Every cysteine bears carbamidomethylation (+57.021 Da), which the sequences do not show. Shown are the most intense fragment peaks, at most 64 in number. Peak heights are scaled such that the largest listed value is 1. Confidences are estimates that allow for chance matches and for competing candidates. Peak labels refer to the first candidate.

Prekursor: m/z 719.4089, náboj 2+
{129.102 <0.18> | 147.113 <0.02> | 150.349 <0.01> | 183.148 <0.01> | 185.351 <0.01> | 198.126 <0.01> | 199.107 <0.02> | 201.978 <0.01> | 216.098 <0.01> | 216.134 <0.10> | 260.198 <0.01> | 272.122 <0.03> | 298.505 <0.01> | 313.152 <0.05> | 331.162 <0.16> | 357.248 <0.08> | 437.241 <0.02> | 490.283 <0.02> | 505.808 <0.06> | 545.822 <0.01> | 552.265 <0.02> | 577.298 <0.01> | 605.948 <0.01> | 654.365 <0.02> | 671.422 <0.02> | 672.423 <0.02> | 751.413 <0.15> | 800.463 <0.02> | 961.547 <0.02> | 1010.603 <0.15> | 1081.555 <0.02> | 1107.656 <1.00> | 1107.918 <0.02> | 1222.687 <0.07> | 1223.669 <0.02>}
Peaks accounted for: y_1 at 147.113; y_2 at 260.198; y_3 at 357.248; y_5 at 671.422; y_6 at 800.463; y_8 at 1010.603; y_8(2+) at 505.808; y_9 at 1107.656; y_10 at 1222.687; b_2 at 216.134; b_3 at 331.162; b_9 at 1081.555; y_1-H2O at 129.102; y_9-NH3(2+) at 545.822; b_2-H2O at 198.126; b_2-NH3 at 199.107; b_3-H2O at 313.152; internal PPLE at 437.241; internal PLEWK at 654.365; internal PPLEWK at 751.413
Proposed sequence: SKDPPLEWKPLK (firm)
Bonds covered: 8 of 11
Protein match: Large ribosomal subunit protein uL11m (LOC113498932, A0A7E5W310)
Precursor neutral mass: 1436.803 Da

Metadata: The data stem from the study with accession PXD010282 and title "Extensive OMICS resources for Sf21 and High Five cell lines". The study covers Spodoptera frugiperda and Trichoplusia ni. Recorded for this sample: strain: High Five; material: cells; extract: tryptic peptides, high pH reversed-phase prefractionated; method: MaxQuant Andromeda peak list, HCD FTMS. Peptides were produced with trypsin as the protease. Where isotope peaks gave a fragment's charge, it was converted to its singly charged m/z.